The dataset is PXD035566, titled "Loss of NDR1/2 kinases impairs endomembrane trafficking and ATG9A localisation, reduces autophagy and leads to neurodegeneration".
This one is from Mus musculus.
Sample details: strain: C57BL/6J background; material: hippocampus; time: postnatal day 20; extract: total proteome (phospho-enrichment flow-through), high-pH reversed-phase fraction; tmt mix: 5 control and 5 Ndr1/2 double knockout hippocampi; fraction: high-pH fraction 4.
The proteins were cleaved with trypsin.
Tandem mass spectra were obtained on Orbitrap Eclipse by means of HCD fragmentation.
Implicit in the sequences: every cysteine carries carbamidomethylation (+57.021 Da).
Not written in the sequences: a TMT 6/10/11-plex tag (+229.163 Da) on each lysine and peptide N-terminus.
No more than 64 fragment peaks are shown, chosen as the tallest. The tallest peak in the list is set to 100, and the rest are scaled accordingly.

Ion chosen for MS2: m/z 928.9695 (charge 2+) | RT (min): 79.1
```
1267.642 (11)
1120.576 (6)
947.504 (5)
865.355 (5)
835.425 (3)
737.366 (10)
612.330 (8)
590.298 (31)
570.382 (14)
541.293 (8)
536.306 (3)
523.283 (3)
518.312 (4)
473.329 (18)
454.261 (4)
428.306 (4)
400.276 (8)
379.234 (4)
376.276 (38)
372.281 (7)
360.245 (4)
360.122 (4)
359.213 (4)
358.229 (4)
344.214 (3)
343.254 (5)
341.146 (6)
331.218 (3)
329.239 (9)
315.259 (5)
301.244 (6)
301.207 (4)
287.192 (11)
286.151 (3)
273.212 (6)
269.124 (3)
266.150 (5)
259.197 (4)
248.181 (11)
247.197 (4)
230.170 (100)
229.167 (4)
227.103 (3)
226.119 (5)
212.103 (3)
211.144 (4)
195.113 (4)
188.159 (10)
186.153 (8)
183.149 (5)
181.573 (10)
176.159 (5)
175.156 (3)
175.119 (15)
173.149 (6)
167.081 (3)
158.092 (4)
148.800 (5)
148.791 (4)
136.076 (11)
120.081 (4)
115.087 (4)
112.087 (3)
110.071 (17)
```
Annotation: 112.09 = immonium R-NH3, 120.08 = immonium F, 136.08 = immonium Y, 158.09 = y(1)-NH3, 175.12 = y(1), 230.17 = intact tag, 259.20 = a(1), 286.15 = y(2)-NH3, 287.19 = b(1), 360.25 = a(2), 590.30 = b(4), 737.37 = b(5), 947.50 = b(7), 1120.58 = y(11), 1267.64 = y(12)
ID: GTSDFPLYGGGSSVQR
Reliability: fairly confident
Competing matches: none
Modified residues: only the fixed ones
Elemental formula: C78[13C]4H126N21[15N]O27
Precursor mass error: -1.2 ppm
Matched intensity: 41%
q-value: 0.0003
Protein: Alsin (Als2, Q920R0)
Order not fixed by the main ion series: T2-D4, P6-L7, Y8-Q15